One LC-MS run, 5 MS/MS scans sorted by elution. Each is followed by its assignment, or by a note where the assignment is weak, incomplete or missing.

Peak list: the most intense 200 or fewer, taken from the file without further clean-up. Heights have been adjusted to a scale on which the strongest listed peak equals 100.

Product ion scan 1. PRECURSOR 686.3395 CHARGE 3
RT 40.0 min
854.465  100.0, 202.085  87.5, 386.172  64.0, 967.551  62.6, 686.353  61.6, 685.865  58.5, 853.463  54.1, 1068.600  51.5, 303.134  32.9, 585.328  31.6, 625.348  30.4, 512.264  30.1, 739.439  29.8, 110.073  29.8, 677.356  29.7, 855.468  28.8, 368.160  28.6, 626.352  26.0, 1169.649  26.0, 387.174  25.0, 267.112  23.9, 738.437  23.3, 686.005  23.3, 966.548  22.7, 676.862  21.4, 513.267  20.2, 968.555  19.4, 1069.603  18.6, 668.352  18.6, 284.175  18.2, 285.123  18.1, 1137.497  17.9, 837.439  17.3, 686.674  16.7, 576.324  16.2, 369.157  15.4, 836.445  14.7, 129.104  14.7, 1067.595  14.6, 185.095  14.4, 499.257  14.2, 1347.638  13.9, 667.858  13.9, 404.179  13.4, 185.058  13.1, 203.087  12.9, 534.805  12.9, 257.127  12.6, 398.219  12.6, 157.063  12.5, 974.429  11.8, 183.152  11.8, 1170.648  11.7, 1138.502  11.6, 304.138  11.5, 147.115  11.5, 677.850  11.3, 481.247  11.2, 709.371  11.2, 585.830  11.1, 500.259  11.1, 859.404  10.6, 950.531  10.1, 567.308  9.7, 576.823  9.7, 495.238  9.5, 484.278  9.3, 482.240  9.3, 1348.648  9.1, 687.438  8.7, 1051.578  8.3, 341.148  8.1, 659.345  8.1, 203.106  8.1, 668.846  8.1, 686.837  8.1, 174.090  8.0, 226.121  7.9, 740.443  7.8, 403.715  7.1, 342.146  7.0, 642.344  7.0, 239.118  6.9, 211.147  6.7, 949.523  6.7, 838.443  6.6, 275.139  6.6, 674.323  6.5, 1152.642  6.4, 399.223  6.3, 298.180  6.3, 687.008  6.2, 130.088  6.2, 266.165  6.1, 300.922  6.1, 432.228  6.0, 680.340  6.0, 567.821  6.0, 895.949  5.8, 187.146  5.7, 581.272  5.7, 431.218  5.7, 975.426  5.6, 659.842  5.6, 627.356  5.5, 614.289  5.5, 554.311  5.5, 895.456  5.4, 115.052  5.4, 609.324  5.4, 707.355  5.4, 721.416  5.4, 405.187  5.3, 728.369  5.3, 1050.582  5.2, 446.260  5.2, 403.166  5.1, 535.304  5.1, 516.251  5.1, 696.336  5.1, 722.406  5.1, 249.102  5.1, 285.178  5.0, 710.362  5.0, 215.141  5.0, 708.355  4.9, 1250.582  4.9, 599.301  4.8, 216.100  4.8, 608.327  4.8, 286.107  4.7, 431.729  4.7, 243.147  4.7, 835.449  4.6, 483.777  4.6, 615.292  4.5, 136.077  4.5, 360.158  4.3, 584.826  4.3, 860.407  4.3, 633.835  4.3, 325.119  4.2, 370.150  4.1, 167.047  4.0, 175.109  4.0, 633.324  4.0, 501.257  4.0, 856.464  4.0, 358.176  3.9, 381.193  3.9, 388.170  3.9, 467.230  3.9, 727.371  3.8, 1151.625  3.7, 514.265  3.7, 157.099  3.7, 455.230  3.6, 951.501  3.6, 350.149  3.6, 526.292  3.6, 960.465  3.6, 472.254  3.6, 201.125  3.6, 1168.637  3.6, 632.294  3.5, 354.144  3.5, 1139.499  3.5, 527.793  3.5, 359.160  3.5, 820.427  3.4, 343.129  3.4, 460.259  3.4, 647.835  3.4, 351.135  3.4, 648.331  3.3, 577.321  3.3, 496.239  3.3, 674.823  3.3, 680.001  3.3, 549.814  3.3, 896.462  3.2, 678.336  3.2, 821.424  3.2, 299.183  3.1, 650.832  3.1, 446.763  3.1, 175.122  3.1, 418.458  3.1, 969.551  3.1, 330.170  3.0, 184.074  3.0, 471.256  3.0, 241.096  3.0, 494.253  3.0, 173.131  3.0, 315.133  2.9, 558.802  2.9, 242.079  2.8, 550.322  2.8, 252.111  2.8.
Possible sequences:
1. HESINKPIYDYEQYTR isolated at M+1, 0.90
Molecular formula: C92H134N24O30
Monoisotopic mass: 2054.9698 Da
Cleavages seen: 11 of 15
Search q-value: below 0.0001
Matched peaks:
* 110.07 = H immonium
* 136.08 = Y immonium
* 175.12 = y1
* 239.12 = a2
* 249.10 = b2-H2O
* 267.11 = b2
* 354.14 = b3
* 403.72 = b7++
* 460.26 = b8++
* 467.23 = b4
* 581.27 = b5
* 599.30 = b10++
* 674.32 = y10++
* 674.82 = y10++ M+1
* 678.34 = y5-H2O
* 680.00 = precursor-H2O+++
* 680.34 = precursor-H2O+++ M+1
* 686.01 = precursor+++
* 696.34 = y5
* 709.37 = b6
* 859.40 = y6
* 860.41 = y6 M+1
* 895.46 = y14++
* 974.43 = y7
* 975.43 = y7 M+1
* 1137.50 = y8
* 1138.50 = y8 M+1
* 1139.50 = y8 M+2
* 1250.58 = y9
* 1347.64 = y10
* 1348.65 = y10 M+1

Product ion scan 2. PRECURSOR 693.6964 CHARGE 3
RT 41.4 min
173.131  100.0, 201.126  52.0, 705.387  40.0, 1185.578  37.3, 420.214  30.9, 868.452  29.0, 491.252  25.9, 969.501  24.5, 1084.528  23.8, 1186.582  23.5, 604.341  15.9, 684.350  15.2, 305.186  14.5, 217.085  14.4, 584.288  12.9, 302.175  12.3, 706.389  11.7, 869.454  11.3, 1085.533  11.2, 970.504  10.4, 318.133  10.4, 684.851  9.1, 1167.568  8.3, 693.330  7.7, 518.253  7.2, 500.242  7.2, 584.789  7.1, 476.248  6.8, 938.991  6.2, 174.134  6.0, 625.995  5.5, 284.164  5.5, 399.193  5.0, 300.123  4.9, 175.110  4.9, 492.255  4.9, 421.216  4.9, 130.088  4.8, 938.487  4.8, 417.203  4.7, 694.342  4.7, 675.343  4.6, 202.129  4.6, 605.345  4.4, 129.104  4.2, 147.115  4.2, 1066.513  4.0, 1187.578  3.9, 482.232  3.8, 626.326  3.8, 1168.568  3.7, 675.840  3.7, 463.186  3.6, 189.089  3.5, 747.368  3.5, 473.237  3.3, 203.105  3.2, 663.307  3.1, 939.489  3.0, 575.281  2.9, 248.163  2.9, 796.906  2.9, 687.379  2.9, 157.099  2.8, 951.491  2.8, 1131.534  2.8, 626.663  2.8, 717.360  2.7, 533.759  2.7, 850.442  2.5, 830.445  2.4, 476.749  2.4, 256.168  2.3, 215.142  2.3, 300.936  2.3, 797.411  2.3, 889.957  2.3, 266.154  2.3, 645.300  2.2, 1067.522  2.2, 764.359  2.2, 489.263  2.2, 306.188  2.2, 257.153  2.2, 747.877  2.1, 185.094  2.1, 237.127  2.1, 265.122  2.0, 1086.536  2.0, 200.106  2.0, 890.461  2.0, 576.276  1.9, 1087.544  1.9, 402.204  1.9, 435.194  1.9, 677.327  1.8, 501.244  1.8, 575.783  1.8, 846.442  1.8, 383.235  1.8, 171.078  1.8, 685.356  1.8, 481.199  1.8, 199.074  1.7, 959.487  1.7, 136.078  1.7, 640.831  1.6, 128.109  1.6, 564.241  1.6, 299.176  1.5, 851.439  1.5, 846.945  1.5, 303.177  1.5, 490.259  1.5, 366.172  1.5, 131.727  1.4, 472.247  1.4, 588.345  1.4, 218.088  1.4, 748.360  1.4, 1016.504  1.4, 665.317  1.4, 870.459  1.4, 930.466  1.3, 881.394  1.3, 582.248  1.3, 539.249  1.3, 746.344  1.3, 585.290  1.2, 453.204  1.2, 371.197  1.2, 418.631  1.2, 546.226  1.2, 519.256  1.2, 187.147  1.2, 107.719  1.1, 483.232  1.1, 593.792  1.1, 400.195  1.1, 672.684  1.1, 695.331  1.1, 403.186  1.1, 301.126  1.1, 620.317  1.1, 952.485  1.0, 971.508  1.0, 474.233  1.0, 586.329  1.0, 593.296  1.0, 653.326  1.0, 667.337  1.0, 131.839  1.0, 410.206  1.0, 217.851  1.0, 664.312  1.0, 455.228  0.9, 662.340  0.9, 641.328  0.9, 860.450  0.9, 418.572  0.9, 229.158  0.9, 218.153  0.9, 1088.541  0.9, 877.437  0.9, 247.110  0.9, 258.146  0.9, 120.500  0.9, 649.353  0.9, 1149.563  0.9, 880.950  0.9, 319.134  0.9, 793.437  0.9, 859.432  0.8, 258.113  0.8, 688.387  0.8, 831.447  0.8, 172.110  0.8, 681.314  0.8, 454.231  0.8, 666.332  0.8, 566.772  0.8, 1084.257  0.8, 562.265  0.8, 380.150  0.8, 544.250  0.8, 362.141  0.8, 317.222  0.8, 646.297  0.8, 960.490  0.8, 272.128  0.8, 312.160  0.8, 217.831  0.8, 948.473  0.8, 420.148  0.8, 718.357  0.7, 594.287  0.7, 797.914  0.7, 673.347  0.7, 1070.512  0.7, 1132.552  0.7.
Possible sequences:
1. TTPSVVSFKN(+0.98)GENQVGDVAK isolated at M+1, 0.70
Matched peaks:
* 129.10 = y1-H2O
* 130.09 = y1-NH3
* 147.12 = y1
* 175.11 = a2
* 185.09 = b2-H2O
* 201.13 = y2-NH3
* 202.13 = y2-NH3 M+1
* 203.11 = b2
* 218.15 = y2
* 317.22 = y3
* 472.25 = y5-NH3
* 489.26 = y5
* 500.24 = y10-NH3++
* 588.35 = y6
* 626.00 = y18+++
* 626.33 = y18+++ M+1
* 626.66 = y18+++ M+2
* 695.33 = y13-NH3++
* 747.37 = y14++
* 796.91 = y15++
* 797.41 = y15++ M+1
* 797.91 = y15++ M+2
* 830.45 = y8
* 831.45 = y8 M+1
* 846.44 = y16++
* 846.95 = y16++ M+1
* 880.95 = y17-H2O++
* 889.96 = y17++
* 890.46 = y17++ M+1
* 938.49 = y18++
* 938.99 = y18++ M+1
* 939.49 = y18++ M+2
* 959.49 = y9
* 960.49 = y9 M+1
* 1016.50 = y10
* 1131.53 = y11

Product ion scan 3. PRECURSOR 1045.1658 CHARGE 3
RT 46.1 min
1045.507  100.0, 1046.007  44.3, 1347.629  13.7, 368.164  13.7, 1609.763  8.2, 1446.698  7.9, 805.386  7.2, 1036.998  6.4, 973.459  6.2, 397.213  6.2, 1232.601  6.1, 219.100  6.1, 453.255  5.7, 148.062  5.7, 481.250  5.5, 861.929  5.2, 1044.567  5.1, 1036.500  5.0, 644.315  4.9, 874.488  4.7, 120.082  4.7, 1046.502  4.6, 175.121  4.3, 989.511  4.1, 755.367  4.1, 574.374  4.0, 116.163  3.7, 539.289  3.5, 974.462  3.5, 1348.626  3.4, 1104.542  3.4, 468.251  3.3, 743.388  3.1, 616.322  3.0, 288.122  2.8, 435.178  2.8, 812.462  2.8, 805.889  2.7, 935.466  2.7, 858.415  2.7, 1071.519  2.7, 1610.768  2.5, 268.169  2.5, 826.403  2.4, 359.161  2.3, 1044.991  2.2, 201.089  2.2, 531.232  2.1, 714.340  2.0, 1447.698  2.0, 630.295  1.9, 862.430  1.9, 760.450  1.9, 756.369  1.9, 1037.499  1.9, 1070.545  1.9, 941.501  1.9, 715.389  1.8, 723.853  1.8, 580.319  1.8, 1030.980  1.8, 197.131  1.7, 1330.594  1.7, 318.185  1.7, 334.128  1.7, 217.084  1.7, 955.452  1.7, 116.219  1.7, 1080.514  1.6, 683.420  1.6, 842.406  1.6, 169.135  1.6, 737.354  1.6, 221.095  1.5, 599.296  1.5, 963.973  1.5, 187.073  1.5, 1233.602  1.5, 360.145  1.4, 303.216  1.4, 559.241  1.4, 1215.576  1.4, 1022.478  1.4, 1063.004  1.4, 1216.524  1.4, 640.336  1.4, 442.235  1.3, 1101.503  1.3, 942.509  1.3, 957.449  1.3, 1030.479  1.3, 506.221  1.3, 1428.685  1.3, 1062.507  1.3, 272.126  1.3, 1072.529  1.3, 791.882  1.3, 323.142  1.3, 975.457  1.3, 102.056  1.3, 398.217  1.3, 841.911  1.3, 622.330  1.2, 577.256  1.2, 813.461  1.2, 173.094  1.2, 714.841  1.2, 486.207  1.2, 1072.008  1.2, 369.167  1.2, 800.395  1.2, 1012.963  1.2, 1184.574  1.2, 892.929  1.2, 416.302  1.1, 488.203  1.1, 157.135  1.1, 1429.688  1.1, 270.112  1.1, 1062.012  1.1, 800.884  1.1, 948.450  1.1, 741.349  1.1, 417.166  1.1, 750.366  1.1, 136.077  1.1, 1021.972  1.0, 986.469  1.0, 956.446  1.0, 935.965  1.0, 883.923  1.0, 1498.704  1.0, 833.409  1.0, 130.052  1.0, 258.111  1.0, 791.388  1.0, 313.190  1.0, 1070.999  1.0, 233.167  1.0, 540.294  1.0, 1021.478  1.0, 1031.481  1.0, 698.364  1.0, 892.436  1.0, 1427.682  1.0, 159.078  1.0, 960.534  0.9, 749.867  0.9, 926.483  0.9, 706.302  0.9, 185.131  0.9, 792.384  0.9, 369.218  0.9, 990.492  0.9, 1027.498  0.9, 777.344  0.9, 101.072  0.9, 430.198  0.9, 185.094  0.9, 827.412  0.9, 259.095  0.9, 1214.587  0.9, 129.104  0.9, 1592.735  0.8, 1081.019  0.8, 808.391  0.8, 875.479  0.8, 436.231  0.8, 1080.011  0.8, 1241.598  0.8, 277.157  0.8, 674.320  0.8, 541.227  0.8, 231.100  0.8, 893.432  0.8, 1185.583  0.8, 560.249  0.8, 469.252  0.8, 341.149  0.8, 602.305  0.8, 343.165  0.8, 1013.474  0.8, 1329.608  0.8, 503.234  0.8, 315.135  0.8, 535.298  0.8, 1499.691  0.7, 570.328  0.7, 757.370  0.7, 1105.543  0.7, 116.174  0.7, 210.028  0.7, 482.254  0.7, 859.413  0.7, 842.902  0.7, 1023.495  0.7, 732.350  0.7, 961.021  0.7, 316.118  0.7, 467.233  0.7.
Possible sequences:
1. ALQEKLEEENGGEATTTEEVPVAEAATDAE isolated at M+2, 0.70
2. ALQEKLEEEN(+0.98)GGEATTTEEVPVAEAATDAE isolated at M+1, 0.30
Taxon: Leuconostoc gelidum
Matched peaks for the leading candidate:
* 101.07 = Q immonium
* 102.06 = E immonium
* 130.05 = y1-H2O
* 148.06 = y1
* 157.14 = a2
* 185.13 = b2
* 201.09 = y2-H2O
* 219.10 = y2
* 258.11 = int. GEA
* 268.17 = int. PVA
* 270.11 = int. ATD-H2O
* 272.13 = int. AEA
* 277.16 = b5-NH3++
* 288.12 = int. ATD
* 313.19 = b3
* 315.14 = int. GGEA
* 316.12 = y3-H2O
* 334.13 = y3
* 343.17 = int. AEAA
* 359.16 = int. GEAT
* 360.15 = int. TEE
* 397.21 = int. PVAE
* 398.22 = int. PVAE M+1
* 417.17 = y4-H2O
* 435.18 = y4
* 442.24 = b4
* 468.25 = int. PVAEA
* 469.25 = int. PVAEA M+1
* 488.20 = y5-H2O
* 506.22 = y5
* 539.29 = int. PVAEAA
* 540.29 = int. PVAEAA M+1
* 559.24 = y6-H2O
* 560.25 = y6-H2O M+1
* 570.33 = b5
* 577.26 = y6
* 683.42 = b6
* 706.30 = y7
* 714.34 = b13++
* 714.84 = b13++ M+1
* 741.35 = b14-NH3++
* 749.87 = b14++
* 750.37 = b14++ M+1
* 777.34 = y8
* 791.39 = b15-H2O++
* 791.88 = b15-NH3++
* 792.38 = b15-NH3++ M+1
* 800.40 = b15++
* 812.46 = b7
* 813.46 = b7 M+1
* 841.91 = b16-H2O++
* 842.41 = b16-NH3++
* 842.90 = b16-NH3++ M+1
* 892.44 = b17-H2O++
* 892.93 = b17-NH3++
* 893.43 = b17-NH3++ M+1
* 941.50 = b8
* 942.51 = b8 M+1
* 955.45 = y10-H2O
* 957.45 = b18-NH3++
* 973.46 = y10
* 974.46 = y10 M+1
* 975.46 = y10 M+2
* 1021.48 = b19-H2O++
* 1021.97 = b19-H2O++ M+1
* 1022.48 = b19-H2O++ M+2
* 1030.48 = b19++
* 1030.98 = b19++ M+1
* 1031.48 = b19++ M+2
* 1070.55 = b9
* 1071.00 = b20-H2O++
* 1071.52 = b20-NH3++
* 1080.01 = b20++
* 1080.51 = b20++ M+1
* 1081.02 = b20++ M+2
* 1184.57 = b10
* 1185.58 = b10 M+1
* 1241.60 = b11
* 1427.68 = b13
* 1428.69 = b13 M+1
* 1429.69 = b13 M+2
* 1498.70 = b14

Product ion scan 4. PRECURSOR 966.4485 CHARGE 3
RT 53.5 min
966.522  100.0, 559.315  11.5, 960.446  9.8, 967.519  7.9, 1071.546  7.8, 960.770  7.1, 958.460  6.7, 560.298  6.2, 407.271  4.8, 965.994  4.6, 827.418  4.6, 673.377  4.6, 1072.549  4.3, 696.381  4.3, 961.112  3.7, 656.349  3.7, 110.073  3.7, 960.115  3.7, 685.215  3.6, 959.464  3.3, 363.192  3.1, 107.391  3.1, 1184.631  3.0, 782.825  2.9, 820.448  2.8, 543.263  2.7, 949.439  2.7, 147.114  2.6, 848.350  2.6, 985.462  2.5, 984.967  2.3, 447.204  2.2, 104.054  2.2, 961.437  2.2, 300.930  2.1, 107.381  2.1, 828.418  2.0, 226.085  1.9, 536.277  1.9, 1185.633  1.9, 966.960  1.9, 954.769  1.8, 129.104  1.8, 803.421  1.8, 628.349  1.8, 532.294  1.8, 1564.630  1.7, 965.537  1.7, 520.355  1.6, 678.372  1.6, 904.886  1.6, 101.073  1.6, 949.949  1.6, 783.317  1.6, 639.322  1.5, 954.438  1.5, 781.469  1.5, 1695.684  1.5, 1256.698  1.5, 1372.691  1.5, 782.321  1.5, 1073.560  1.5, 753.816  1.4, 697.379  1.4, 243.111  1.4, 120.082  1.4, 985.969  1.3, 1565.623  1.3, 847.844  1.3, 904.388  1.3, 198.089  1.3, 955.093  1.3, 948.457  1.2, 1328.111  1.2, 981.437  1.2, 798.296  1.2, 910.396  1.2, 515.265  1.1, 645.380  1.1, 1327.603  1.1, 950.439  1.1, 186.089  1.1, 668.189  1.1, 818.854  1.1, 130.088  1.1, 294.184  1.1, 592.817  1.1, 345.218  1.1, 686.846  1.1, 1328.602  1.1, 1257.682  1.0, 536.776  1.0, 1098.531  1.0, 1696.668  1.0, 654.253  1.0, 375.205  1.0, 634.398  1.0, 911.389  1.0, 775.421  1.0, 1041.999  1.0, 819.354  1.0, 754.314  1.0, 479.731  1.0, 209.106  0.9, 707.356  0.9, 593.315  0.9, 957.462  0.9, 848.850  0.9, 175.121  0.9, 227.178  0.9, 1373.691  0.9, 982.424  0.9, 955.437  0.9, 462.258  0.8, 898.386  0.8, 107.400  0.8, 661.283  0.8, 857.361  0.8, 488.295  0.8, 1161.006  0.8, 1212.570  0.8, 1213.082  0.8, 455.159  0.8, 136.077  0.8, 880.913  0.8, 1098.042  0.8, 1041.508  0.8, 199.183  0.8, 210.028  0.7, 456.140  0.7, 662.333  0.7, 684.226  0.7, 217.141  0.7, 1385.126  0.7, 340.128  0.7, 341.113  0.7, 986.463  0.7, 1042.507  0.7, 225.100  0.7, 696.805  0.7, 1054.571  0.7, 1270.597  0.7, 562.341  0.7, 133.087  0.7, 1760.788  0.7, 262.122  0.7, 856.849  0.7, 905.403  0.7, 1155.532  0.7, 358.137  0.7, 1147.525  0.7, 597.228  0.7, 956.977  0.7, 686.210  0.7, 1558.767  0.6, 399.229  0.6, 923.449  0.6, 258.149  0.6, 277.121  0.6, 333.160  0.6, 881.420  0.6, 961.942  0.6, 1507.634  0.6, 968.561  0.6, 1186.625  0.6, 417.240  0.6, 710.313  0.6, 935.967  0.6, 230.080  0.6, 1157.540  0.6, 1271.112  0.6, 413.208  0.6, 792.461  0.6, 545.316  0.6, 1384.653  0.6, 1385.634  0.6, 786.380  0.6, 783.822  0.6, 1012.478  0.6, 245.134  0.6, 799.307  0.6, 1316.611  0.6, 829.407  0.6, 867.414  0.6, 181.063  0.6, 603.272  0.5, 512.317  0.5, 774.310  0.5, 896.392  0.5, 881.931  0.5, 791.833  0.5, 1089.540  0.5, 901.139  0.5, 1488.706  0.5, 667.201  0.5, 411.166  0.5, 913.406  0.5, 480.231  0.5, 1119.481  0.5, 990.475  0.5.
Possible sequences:
1. QNDDNDLIAHSDADGMILMMHPVSEK isolated at M+1, 0.99
Molecular formula: C119H190N34O44S3
Monoisotopic mass: 2895.2837 Da
Cleavages seen: 20 of 25
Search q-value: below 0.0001
Matched peaks:
* 101.07 = a1
* 104.05 = M immonium
* 110.07 = H immonium
* 129.10 = y1-H2O
* 130.09 = y1-NH3
* 147.11 = y1
* 199.18 = int. LI-CO
* 209.11 = int. AH
* 217.14 = int. MI-CO
* 225.10 = b2-H2O
* 226.09 = b2-NH3
* 227.18 = int. LI
* 230.08 = int. ND
* 243.11 = b2
* 245.13 = int. MI
* 258.15 = y2-H2O
* 340.13 = b3-H2O
* 341.11 = b3-NH3
* 358.14 = b3
* 363.19 = y3
* 411.17 = int. AHSD
* 413.21 = int. PVSE
* 455.16 = b4-H2O
* 456.14 = b4-NH3
* 462.26 = y4
* 479.73 = y8++
* 480.23 = y8++ M+1
* 536.28 = y9++
* 536.78 = y9++ M+1
* 559.32 = y5
* 592.82 = y10++
* 593.32 = y10++ M+1
* 603.27 = b11-H2O++
* 661.28 = b12-NH3++
* 678.37 = y6-H2O
* 684.23 = b6-H2O
* 685.22 = b6-NH3
* 686.85 = y12++
* 696.38 = y6
* 696.81 = b13-NH3++
* 697.38 = y6 M+1
* 753.82 = b14-H2O++
* 754.31 = b14-H2O++ M+1
* 782.32 = b15-H2O++
* 782.83 = b15-NH3++
* 798.30 = b7-NH3
* 827.42 = y7
* 828.42 = y7 M+1
* 847.84 = b16-H2O++
* 848.35 = b16-NH3++
* 848.85 = b16-NH3++ M+1
* 856.85 = b16++
* 880.91 = y16++
* 881.42 = y16++ M+1
* 904.39 = b17-H2O++
* 904.89 = b17-NH3++
* 910.40 = b8-H2O
* 913.41 = b17++
* 949.44 = y17++
* 949.95 = y17++ M+1
* 958.46 = y8
* 959.46 = y8 M+1
* 960.12 = precursor-H2O+++
* 960.45 = precursor-NH3+++
* 981.44 = b9-H2O
* 982.42 = b9-NH3
* 984.97 = y18++
* 985.46 = y18++ M+1
* 985.97 = y18++ M+2
* 986.46 = y18++ M+3
* 1041.51 = y19++
* 1071.55 = y9
* 1072.55 = y9 M+1
* 1073.56 = y9 M+2
* 1089.54 = y20-NH3++
* 1098.04 = y20++
* 1119.48 = b10-NH3
* 1161.01 = b21-NH3++
* 1184.63 = y10
* 1185.63 = y10 M+1
* 1212.57 = y22++
* 1213.08 = y22++ M+1
* 1327.60 = y24++
* 1328.11 = y24++ M+1
* 1328.60 = y24++ M+2
* 1372.69 = y12
* 1373.69 = y12 M+1
* 1384.65 = y25++
* 1558.77 = y14
* 1564.63 = b15-NH3
* 1565.62 = b15-NH3 M+1
* 1695.68 = b16-NH3

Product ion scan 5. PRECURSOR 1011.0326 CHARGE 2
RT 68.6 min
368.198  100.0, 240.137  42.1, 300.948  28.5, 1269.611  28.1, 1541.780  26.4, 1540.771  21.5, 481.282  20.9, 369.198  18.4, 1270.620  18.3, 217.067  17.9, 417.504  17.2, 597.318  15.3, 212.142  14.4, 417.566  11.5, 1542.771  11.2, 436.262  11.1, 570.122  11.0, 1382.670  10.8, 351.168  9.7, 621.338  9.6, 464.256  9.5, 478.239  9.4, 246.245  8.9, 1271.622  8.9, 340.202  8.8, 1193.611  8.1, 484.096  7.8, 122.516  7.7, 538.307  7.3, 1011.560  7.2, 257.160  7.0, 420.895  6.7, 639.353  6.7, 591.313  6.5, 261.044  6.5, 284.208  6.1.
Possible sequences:
1. (+26.02)-VNQIGTLTETFEAIEMAK, 0.35
Matched peaks:
* 212.14 = a2
* 240.14 = b2
* 340.20 = a3
* 351.17 = b3-NH3
* 368.20 = b3
* 369.20 = b3 M+1
* 464.26 = b4-NH3
* 478.24 = y4
* 481.28 = b4
* 538.31 = b5
* 591.31 = y5
* 621.34 = b6-H2O
* 639.35 = b6
* 1269.61 = y11
* 1270.62 = y11 M+1
* 1271.62 = y11 M+2
* 1540.77 = y14
* 1541.78 = y14 M+1
* 1542.77 = y14 M+2

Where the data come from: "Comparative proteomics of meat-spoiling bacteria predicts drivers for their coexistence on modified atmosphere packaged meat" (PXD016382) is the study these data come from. Recorded for this sample: material: bacterial cells; medium: meat simulation medium; time: exponential growth phase. Protease used: trypsin. The peptide ions were fragmented by HCD; the mass spectrometer was Q Exactive HF-X.